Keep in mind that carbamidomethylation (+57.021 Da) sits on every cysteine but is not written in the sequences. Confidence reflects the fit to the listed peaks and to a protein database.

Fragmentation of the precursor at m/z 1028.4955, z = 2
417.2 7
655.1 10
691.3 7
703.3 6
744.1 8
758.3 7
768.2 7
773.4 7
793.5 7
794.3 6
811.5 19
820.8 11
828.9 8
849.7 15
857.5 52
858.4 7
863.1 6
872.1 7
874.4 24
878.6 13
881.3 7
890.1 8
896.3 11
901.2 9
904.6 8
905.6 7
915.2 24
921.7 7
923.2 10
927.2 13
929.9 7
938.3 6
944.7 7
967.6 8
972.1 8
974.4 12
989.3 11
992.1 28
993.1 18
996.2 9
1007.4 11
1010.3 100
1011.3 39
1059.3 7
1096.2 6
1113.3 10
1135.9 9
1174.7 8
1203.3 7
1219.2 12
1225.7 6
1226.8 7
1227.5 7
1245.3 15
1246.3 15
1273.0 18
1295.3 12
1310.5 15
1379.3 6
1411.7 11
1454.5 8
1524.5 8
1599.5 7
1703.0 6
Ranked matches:
1) VQDPQSGVWWEVLDQGGR [0.99]
Modified residues: none; Calculated mass: 2054.9810 Da; Precursor mass error: -2.2 ppm; Cleavages seen: 9 of 17; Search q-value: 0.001; Protein's organism: Ceratopteris richardii
Labelled peaks:
417.2 7 y4
655.1 10 b6
691.3 7 ?
703.3 6 ?
744.1 8 y7
758.3 7 ?
768.2 7 ?
773.4 7 ?
793.5 7 ?
794.3 6 b8-NH3
811.5 19 b8
820.8 11 ?
828.9 8 ?
849.7 15 ?
857.5 52 y15^2
858.4 7 ?
863.1 6 ?
872.1 7 ?
874.4 24 ?
878.6 13 ?
881.3 7 ?
890.1 8 ?
896.3 11 ?
901.2 9 ?
904.6 8 ?
905.6 7 ?
915.2 24 y16^2
921.7 7 ?
923.2 10 ?
927.2 13 ?
929.9 7 ?
938.3 6 ?
944.7 7 ?
967.6 8 ?
972.1 8 ?
974.4 12 ?
989.3 11 ?
992.1 28 ?
993.1 18 ?
996.2 9 ?
1007.4 11 ?
1010.3 100 ?
1011.3 39 ?
1059.3 7 y9
1096.2 6 ?
1113.3 10 ?
1135.9 9 ?
1174.7 8 ?
1203.3 7 ?
1219.2 12 ?
1225.7 6 ?
1226.8 7 ?
1227.5 7 y10-H2O
1245.3 15 ?
1246.3 15 ?
1273.0 18 ?
1295.3 12 ?
1310.5 15 ?
1379.3 6 ?
1411.7 11 b12
1454.5 8 ?
1524.5 8 b13
1599.5 7 ?
1703.0 6 ?

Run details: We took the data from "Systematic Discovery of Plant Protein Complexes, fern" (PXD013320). Organism(s): Ceratopteris richardii. The sample: run type: fraction series; material: frond extract; extract: native extract, size exclusion chromatography. The proteins underwent trypsin digestion. Instrument used: Orbitrap Fusion. Low-resolution MS/MS; allow 0.5 m/z on fragment masses.